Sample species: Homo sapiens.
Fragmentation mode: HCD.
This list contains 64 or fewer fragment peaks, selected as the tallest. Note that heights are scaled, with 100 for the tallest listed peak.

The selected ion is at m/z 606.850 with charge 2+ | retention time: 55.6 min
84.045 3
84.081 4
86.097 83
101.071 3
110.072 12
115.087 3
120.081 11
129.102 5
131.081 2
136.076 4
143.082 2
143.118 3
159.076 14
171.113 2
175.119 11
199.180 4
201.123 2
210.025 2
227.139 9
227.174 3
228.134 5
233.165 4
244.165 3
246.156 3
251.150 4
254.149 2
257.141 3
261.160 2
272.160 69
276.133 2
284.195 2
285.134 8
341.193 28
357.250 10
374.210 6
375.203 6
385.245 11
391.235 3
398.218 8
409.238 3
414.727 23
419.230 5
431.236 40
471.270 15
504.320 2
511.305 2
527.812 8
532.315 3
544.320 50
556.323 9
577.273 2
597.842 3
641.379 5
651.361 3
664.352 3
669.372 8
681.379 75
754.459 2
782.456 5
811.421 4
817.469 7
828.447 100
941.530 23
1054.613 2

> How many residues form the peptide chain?
11 residues.

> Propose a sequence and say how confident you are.
TGLIFHLGQAR, 90%

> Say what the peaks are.
84.045 = Q-NH3 immonium, 86.097 = L/I immonium, 101.071 = Q immonium, 110.072 = H immonium, 120.081 = F immonium, 131.081 = a2, 143.118 = int GL-CO, 159.076 = b2, 171.113 = int GL, 175.119 = y1, 199.180 = int LI-CO, 227.174 = int LI, 233.165 = int IF-CO, 244.165 = a3, 246.156 = y2, 251.150 = int HL, 254.149 = b3-H2O, 257.141 = int FH-CO, 261.160 = int IF, 272.160 = b3, 284.195 = int GLI, 285.134 = int FH, 341.193 = y6++, 357.250 = a4, 385.245 = b4, 398.218 = int IFH, 414.727 = y7++, 431.236 = y4, 471.270 = y8++, 504.320 = a5, 511.305 = int LIFH, 527.812 = y9++, 532.315 = b5, 544.320 = y5, 556.323 = y10++, 597.842 = precursor-H2O++, 641.379 = a6, 651.361 = b6-H2O, 664.352 = y6-NH3, 669.372 = b6, 681.379 = y6, 754.459 = a7, 782.456 = b7, 811.421 = y7-NH3, 828.447 = y7, 941.530 = y8, 1054.613 = y9

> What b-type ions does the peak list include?
b2, b3, b4, b5, b6 and b7.

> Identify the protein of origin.
Laminin subunit alpha-5 (LAMA5, O15230), residues 3555 to 3565.

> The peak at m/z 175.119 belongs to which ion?
m/z 175.119 is y1: the last residue (R), charge 1+.